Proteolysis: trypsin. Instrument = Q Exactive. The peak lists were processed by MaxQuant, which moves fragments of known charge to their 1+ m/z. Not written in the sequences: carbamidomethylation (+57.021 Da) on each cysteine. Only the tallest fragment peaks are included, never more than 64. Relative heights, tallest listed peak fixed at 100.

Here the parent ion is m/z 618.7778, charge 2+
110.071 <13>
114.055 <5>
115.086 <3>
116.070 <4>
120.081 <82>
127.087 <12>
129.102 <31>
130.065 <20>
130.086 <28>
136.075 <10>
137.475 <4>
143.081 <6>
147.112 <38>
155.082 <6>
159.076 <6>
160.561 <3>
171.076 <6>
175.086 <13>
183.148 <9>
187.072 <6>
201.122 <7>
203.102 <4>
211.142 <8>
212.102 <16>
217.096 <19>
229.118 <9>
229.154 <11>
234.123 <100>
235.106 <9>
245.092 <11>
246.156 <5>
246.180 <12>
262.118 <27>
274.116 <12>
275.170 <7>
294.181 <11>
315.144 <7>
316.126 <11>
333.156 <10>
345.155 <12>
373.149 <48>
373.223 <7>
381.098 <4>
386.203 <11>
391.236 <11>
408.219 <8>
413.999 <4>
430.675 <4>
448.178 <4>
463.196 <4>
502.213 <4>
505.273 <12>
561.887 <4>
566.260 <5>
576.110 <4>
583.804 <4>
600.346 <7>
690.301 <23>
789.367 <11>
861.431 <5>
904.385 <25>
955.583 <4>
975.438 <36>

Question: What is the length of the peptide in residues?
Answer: Length: 11 residues.

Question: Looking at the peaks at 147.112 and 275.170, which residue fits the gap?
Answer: The residue mass of glutamine (Q) is 128.059, which matches the gap of 128.058.

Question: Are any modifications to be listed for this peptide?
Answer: No, none to report.

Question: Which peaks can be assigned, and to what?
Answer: imm F at 120.081 | y1-H2O at 129.102 | y1-NH3 at 130.086 | y1 at 147.112 | int(AD-CO) at 159.076 | int(AD) at 187.072 | a2 at 234.123 | b2-NH3 at 245.092 | b2 at 262.118 | y2 at 275.170 | b3-H2O at 315.144 | b3-NH3 at 316.126 | b3 at 333.156 | y3-H2O at 386.203 | b4 at 448.178 | y4-NH3 at 502.213 | y6 at 690.301 | y7 at 789.367 | y8 at 904.385 | y9 at 975.438

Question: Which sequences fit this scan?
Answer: NFADVGNDEQK
Confidence in the match: 99%
Alternative assignments: n/a

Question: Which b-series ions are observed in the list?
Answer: b2, b3 and b4.

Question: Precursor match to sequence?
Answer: The error is -0.6 ppm, given a calculated m/z of 618.7782.